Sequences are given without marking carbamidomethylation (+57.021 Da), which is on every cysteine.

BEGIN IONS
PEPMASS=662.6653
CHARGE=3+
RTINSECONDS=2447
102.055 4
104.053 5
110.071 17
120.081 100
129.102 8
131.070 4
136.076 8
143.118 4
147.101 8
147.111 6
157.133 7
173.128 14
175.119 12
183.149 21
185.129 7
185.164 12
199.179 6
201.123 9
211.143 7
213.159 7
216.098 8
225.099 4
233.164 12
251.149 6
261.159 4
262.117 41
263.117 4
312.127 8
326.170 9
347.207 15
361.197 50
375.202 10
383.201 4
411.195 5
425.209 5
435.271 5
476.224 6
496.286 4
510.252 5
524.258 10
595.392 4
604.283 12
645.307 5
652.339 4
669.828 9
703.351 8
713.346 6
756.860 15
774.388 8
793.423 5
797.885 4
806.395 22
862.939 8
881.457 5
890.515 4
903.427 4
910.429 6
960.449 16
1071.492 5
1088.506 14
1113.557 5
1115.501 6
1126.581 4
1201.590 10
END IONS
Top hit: GGFIVSSHLQGEAVQDWR, near certain, 99%
Modified residues: none | Calculated mass: 1984.9755 Da | Mass error: -0.7 ppm | Bonds covered: 15 of 17 | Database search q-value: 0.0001 | Neutral mass: 1984.974 Da
Fragment ions: 102.055 is imm. E | 110.071 is imm. H | 120.081 is imm. F | 175.119 is y1 | 185.164 is int IV-CO | 213.159 is int IV | 225.099 is int SH | 233.164 is int FI-CO | 251.149 is int HL | 261.159 is int FI | 262.117 is b3 | 312.127 is int SSH | 347.207 is a4 | 361.197 is y2 | 375.202 is b4 | 411.195 is int VSSH | 425.209 is int SSHL | 476.224 is y3 | 604.283 is y4 | 669.828 is y11++ | 703.351 is y5 | 713.346 is y12++ | 756.860 is y13++ | 774.388 is y6 | 797.885 is y14-NH3++ | 806.395 is y14++ | 862.939 is y15++ | 903.427 is y7 | 960.449 is y8 | 1088.506 is y9 | 1201.590 is y10

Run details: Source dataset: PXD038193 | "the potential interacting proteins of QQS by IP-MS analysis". Sample species: Arabidopsis thaliana. Anthers at flower stages 12-15 were collected; proteins were immunoprecipitated via the FLAG or GFP tag and analysed by LC-MS/MS on an LTQ instrument. Experimental condition: material: anthers; time: flower stage 12-15; genotype: QQS overexpression (35S:QQS-Flag); extract: anti-FLAG immunoprecipitation. Peptides were produced with trypsin as the protease. Acquired on LTQ with HCD.